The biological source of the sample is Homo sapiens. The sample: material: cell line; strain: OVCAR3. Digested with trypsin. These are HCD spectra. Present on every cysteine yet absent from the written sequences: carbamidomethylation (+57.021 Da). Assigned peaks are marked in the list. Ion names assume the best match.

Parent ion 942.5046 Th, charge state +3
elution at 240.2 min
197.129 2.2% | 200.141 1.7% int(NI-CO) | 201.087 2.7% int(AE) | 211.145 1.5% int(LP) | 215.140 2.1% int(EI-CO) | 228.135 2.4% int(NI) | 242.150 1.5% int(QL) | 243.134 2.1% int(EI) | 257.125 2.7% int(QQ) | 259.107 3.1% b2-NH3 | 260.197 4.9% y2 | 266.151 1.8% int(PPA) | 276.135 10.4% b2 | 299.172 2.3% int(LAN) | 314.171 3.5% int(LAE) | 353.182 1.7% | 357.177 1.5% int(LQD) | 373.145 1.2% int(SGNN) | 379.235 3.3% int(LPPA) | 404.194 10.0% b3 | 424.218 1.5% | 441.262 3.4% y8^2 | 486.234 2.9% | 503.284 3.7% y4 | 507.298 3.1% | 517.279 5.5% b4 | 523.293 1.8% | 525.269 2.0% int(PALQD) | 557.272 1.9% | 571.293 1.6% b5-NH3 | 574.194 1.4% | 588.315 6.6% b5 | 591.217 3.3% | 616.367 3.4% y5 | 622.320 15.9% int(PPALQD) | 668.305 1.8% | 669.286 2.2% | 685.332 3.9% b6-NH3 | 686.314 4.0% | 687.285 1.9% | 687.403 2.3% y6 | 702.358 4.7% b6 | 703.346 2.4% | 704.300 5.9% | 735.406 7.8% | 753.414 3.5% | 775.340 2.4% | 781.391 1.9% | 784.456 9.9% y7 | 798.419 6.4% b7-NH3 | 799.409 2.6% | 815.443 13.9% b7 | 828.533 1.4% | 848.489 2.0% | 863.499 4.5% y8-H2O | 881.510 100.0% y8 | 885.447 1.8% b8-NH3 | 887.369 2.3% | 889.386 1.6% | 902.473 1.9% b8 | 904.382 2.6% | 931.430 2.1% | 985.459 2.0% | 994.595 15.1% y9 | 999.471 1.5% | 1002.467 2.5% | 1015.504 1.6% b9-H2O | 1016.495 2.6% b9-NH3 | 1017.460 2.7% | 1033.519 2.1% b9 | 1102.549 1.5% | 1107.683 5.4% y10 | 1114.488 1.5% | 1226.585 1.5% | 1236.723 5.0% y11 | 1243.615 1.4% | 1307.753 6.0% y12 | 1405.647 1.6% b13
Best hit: FQQLANISMSGNNLAEILPPALQDIK - 99%
PTMs: none
Error: +4.5 ppm
Bond coverage: 19 of 25
Source protein: Nesprin-2 (SYNE2, Q8WXH0)
Species: Homo sapiens
Order not fixed by the main ion series: F1-Q2, S10-N13, Q23-D24, I25-K26